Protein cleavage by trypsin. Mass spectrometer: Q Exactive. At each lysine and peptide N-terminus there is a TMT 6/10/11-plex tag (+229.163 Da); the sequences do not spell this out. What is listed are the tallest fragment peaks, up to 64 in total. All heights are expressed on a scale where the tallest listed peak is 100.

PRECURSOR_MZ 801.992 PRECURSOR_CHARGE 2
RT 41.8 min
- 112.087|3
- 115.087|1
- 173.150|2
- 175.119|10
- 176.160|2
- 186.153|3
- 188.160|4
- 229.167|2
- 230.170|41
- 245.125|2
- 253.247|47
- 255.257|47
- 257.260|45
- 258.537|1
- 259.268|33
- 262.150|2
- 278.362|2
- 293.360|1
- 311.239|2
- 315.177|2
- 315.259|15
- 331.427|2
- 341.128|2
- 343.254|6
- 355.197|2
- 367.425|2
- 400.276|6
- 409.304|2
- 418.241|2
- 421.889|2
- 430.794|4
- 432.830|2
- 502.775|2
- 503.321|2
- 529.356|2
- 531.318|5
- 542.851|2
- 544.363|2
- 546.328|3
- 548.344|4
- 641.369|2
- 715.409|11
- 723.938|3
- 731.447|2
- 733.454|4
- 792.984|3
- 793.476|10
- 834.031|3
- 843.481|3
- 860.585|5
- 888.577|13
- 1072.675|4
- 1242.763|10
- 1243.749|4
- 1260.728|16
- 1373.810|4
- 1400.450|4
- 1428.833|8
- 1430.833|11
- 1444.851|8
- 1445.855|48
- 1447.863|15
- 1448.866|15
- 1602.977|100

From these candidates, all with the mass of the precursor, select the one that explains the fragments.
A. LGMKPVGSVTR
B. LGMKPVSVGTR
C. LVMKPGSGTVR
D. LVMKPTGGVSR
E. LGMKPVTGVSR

Candidate E, LGMKPVTGVSR.

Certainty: secure
Ions assigned:
112.087: immonium R-NH3
175.119: y_1
230.170: tag ion
245.125: y_2-NH3
262.150: y_2
315.259: a_1
343.254: b_1
400.276: b_2
418.241: y_4
503.321: a_3
531.318: b_3
542.851: b_6^2+
715.409: y_7
792.984: precursor-H2O^2+
793.476: precursor-NH3^2+
860.585: a_4
888.577: b_4
1072.675: y_8
1242.763: b_8
1260.728: y_10
1602.977: precursor